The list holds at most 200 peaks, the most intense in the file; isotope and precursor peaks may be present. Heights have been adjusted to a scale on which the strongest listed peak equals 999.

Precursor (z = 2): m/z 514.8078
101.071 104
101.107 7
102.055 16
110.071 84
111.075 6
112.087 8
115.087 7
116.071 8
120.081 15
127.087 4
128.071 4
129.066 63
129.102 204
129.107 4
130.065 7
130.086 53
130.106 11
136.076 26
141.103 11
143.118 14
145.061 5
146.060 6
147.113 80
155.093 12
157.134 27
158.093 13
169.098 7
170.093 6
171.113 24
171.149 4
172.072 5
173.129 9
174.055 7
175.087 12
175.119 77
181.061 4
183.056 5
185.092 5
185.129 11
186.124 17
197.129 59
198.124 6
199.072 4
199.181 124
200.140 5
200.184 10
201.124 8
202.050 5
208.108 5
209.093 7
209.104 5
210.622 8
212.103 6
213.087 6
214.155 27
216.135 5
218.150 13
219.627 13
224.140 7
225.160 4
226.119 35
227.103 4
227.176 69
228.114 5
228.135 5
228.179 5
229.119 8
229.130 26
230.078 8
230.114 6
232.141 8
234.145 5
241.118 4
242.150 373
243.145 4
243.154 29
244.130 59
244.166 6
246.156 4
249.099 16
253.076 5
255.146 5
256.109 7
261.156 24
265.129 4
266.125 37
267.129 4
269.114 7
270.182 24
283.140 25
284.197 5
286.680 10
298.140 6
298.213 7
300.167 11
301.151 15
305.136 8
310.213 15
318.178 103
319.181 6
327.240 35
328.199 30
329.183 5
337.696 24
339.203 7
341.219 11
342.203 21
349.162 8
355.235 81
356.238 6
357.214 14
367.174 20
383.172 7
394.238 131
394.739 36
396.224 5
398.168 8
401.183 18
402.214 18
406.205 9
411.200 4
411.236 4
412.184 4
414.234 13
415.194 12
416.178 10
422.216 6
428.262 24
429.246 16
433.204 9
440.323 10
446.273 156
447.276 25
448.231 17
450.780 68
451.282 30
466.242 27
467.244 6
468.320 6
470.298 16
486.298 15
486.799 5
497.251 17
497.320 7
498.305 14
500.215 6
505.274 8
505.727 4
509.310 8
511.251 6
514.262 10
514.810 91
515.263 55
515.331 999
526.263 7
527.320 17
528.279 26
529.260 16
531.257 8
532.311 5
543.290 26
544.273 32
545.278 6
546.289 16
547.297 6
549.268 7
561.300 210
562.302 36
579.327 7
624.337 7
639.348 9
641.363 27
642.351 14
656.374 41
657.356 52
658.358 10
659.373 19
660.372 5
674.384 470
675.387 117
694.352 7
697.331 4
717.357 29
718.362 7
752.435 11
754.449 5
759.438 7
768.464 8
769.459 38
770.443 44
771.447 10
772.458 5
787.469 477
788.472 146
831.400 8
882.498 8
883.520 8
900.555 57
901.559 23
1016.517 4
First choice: GAILLDKGNK (99%)
Mods: none | Elemental formula: C45H81N13O14 | Intensity explained: 62% | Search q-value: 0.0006 | Protein: Interleukin-1 receptor type 2 (Il1r2, P27931) | Residues: 184-193 | Species: Mus musculus | Stretches of unproven order: none
Peak annotations: 147.113 (y1) | 261.156 (y2) | 318.178 (y3) | 446.273 (y4) | 561.300 (y5) | 674.384 (y6) | 337.696 (y6^2) | 787.469 (y7) | 394.238 (y7^2) | 900.555 (y8) | 450.780 (y8^2) | 486.298 (y9^2) | 129.066 (b2) | 242.150 (b3) | 355.235 (b4) | 468.320 (b5) | 768.464 (b8) | 882.498 (b9) | 129.102 (y1-H2O) | 130.086 (y1-NH3) | 243.145 (y2-H2O) | 244.130 (y2-NH3) | 300.167 (y3-H2O) | 301.151 (y3-NH3) | 428.262 (y4-H2O) | 429.246 (y4-NH3) | 543.290 (y5-H2O) | 544.273 (y5-NH3) | 656.374 (y6-H2O) | 657.356 (y6-NH3) | 329.183 (y6-NH3^2) | 769.459 (y7-H2O) | 770.443 (y7-NH3) | 883.520 (y8-NH3) | 224.140 (b3-H2O) | 101.071 (a2) | 214.155 (a3) | 327.240 (a4) | 440.323 (a5) | 514.810 (precursor^2) | 157.134 (internal AI-CO) | 172.072 (internal GN) | 185.129 (internal AI) | 186.124 (internal KG) | 199.181 (internal IL-CO) | 201.124 (internal LD-CO) | 227.176 (internal IL) | 229.119 (internal LD) | 298.213 (internal AIL) | 342.203 (internal LLD) | 357.214 (internal LDK) | 414.234 (internal LDKG) | 415.194 (internal DKGN) | 470.298 (internal LLDK) | 101.107 (imm K) | 200.184 (internal IL-CO+i) | 228.179 (internal IL+i) | 243.154 (b3+i) | 319.181 (y3+i) | 356.238 (b4+i) | 394.739 (y7^2+i) | 447.276 (y4+i) | 451.282 (y8^2+i) | 486.799 (y9^2+i) | 545.278 (y5-NH3+i) | 562.302 (y5+i) | 658.358 (y6-NH3+i) | 675.387 (y6+i) | 771.447 (y7-NH3+i) | 788.472 (y7+i) | 901.559 (y8+i)

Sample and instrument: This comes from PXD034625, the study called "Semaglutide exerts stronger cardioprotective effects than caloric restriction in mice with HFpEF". Sample species: Mus musculus. The peptides result from digestion with trypsin. Fragmentation technique: HCD.